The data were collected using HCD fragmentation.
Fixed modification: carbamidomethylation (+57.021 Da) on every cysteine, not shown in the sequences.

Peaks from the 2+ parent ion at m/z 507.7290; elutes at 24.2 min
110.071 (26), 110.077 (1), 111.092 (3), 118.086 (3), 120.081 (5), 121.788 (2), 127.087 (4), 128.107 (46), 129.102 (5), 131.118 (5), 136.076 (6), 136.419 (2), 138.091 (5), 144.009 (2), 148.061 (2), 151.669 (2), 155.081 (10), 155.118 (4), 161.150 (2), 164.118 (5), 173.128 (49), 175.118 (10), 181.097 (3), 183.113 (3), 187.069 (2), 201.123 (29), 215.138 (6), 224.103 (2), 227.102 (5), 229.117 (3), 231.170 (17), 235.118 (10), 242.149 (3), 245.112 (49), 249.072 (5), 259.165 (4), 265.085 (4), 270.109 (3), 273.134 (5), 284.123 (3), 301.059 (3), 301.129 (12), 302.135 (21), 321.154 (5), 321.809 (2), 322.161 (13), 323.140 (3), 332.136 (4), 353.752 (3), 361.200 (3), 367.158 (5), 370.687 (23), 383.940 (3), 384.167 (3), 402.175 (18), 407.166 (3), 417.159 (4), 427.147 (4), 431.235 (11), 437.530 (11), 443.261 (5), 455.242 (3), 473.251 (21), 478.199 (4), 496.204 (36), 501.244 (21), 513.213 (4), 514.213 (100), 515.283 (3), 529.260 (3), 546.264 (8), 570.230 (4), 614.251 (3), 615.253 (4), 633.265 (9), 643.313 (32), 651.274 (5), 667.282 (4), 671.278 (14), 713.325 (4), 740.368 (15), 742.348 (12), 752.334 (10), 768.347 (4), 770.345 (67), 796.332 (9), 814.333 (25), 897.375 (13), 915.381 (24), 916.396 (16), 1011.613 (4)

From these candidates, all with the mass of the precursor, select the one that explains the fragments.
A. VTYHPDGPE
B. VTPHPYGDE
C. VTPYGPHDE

Candidate A. Matched b and y ions per candidate: 12 for A, 4 for B and 4 for C.

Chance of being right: 0.99
Fragment assignments: 514.213 y5 | 770.345 b7 | 173.128 a2 | 245.112 y2 | 496.204 y5-H2O | 201.123 b2 | 110.071 imm. H | 814.333 y7 | 915.381 y8 | 473.251 a4 | 302.135 y3 | 501.244 b4 | 402.175 internal TYH | 897.375 y8-H2O | 301.129 internal YH | 742.348 a7 | 752.334 b7-H2O | 155.081 internal GP | 235.118 internal HP | 633.265 y6-H2O | 796.332 y7-H2O | 136.076 imm. Y | 227.102 y2-H2O | 273.134 internal YH-CO | 651.274 y6 | 367.158 internal PDGP | 127.087 internal GP-CO | 417.159 y4 | 713.325 b6 | 183.113 b2-H2O | 407.166 internal HPDG | 384.167 internal TYH-H2O | 270.109 internal PDG | 284.123 y3-H2O | 148.061 y1